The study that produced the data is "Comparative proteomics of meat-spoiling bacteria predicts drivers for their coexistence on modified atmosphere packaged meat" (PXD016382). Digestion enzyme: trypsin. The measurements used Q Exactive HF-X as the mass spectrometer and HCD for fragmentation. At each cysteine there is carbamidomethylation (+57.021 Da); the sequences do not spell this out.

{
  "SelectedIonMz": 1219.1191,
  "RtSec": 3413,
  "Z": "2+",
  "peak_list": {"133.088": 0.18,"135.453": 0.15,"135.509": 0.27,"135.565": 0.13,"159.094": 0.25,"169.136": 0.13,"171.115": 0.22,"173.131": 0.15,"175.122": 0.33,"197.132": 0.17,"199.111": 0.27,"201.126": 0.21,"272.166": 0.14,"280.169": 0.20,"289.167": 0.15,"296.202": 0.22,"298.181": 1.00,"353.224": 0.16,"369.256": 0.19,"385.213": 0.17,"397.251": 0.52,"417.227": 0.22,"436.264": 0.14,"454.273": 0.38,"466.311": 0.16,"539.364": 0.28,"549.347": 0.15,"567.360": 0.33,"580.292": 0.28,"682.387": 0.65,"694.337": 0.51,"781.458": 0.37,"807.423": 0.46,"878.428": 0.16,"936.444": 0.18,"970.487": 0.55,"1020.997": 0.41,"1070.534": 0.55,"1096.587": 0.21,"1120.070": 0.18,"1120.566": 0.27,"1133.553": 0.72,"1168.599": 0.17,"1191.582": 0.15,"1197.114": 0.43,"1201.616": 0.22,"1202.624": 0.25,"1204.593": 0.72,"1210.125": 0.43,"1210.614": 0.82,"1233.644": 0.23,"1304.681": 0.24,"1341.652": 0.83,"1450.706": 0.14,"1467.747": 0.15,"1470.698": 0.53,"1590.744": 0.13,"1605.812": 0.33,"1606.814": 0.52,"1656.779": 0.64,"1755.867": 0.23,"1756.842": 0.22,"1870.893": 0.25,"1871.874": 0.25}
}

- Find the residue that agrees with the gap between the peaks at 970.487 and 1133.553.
  The gap equals 163.066 and corresponds to tyrosine (Y), which has a residue mass of 163.063.

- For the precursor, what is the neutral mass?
  It is 2436.224 Da, since (m/z − 1.00728) × 2 gives that value.

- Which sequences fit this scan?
  TPVVGIDVWEHAYYLNYQNR
Probability correct: 99%

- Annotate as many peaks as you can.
  - 175.122: y1
- 289.167: y2
- 417.227: y3
- 580.292: y4
- 694.337: y5
- 807.423: y6
- 970.487: y7
- 1133.553: y8
- 1204.593: y9
- 1341.652: y10
- 1470.698: y11
- 1656.779: y12
- 878.428: y13 2+
- 1870.893: y14
- 1020.997: y16 2+
- 1070.534: y17 2+
- 1120.070: y18 2+
- 1168.599: y19 2+
- 199.111: b2
- 298.181: b3
- 397.251: b4
- 454.273: b5
- 567.360: b6
- 682.387: b7
- 781.458: b8
- 1096.587: b10
- 1233.644: b11
- 1304.681: b12
- 1467.747: b13
- 280.169: b3-H2O
- 436.264: b5-H2O
- 549.347: b6-H2O
- 171.115: a2
- 369.256: a4
- 539.364: a6
- 1210.614: precursor-NH3 2+
- 169.136: PV-CO internal
- 197.132: PV internal
- 296.202: PVV internal
- 353.224: PVVG internal
- 385.213: VGID internal
- 466.311: PVVGI internal
- 159.094: imm W
- 1120.566: y18 2+ M+1

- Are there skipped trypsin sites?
  No.

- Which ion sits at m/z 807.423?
  m/z 807.423: y6, the last 6 residues (LNYQNR), charge 1+.

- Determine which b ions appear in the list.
  b2, b3, b4, b5, b6, b7, b8, b10, b11, b12 and b13.